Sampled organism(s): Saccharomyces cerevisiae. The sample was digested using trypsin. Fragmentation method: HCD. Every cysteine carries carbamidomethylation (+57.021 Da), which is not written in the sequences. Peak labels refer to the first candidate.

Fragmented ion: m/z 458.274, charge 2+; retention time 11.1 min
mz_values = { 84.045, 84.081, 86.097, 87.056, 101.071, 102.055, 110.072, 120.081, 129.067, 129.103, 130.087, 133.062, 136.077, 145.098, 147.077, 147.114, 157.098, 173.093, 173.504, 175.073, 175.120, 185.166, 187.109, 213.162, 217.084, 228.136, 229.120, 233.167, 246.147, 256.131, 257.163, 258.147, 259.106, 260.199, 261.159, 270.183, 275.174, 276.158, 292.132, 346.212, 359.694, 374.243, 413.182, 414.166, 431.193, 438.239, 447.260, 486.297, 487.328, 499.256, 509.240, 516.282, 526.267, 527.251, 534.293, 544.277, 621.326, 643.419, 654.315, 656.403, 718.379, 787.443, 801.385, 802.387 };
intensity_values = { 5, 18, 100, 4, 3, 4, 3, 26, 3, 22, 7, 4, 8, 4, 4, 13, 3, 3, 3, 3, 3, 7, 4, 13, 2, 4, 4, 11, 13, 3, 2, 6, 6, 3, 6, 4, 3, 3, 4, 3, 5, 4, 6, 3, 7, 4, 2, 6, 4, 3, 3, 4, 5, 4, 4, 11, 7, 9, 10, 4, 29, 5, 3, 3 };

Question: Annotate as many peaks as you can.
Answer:
* 147.114 = y1 +K
* 276.158 = y2 +E
* 486.297 = y4 +PI
* 656.403 = y6 +GL
* 787.443 = y7 +M
* 129.103 = y1-H2O
* 130.087 = y1-NH3
* 258.147 = y2-H2O
* 84.045 = immonium E-H2O
* 84.081 = immonium K-NH3
* 86.097 = immonium L/I
* 102.055 = immonium E

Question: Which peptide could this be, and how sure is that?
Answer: KMGLPIEK
Confidence: 98%

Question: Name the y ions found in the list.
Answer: y1, y2, y4, y6 and y7.

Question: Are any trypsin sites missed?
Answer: 1 left uncut: after K1.